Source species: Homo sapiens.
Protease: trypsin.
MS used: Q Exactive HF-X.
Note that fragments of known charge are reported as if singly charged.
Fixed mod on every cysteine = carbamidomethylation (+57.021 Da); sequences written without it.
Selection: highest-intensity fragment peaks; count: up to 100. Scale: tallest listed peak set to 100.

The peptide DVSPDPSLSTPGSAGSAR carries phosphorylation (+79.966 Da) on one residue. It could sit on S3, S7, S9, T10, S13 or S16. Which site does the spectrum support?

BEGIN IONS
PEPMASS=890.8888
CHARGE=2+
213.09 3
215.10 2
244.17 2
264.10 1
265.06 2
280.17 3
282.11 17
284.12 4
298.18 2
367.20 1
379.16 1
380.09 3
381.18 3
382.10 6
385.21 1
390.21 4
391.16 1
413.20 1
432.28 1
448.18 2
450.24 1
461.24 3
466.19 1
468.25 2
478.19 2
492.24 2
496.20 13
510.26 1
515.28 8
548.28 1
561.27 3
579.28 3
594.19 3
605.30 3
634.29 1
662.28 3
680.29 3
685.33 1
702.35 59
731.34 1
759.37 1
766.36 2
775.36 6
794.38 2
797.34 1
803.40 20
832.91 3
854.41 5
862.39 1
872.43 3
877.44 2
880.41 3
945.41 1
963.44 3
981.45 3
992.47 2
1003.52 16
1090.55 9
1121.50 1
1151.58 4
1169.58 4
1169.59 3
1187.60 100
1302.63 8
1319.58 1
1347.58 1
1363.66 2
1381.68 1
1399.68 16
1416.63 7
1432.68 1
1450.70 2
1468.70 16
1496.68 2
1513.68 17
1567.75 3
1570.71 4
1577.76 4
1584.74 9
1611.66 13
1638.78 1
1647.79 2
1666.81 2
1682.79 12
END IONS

With the modification on S3 there is a fit to y12 at 1090.55, y13 at 1187.60 and y15 at 1399.68; with it on S7 there is not. y11 at 1003.52, y13 at 1187.60 and y15 at 1399.68: consistent with S3, not with S9. For y9 at 803.40, y13 at 1187.60 and y15 at 1399.68, S3 gives a match and placement on T10 gives none. Localized to S3: DVS[+79.9663]PDPSLSTPGSAGSAR.

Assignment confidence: 99%
Assignments:
- 390.21: y4
- 461.24: y5
- 548.28: y6
- 605.30: y7
- 702.35: y8
- 803.40: y9
- 1003.52: y11
- 1090.55: y12
- 1187.60: y13
- 1302.63: y14
- 1399.68: y15
- 215.10: b2
- 382.10: b3
- 594.19: b5
- 685.33: y8-NH3
- 872.43: y10-H2O
- 1169.59: y13-H2O
- 1381.68: y15-H2O
- 1468.70: y16-H3PO4
- 284.12: b3-H3PO4
- 381.18: b4-H3PO4
- 496.20: b5-H3PO4
- 680.29: b7-H3PO4
- 880.41: b9-H3PO4
- 981.45: b10-H3PO4
- 213.09: int(PD)
- 265.06: int(S[+79.9663]P)
- 280.17: int(PSL-H2O)
- 298.18: int(PSL)
- 380.09: int(S[+79.9663]PD)
- 385.21: int(PSLS)
- 413.20: int(DPSL)
- 510.26: int(PDPSL)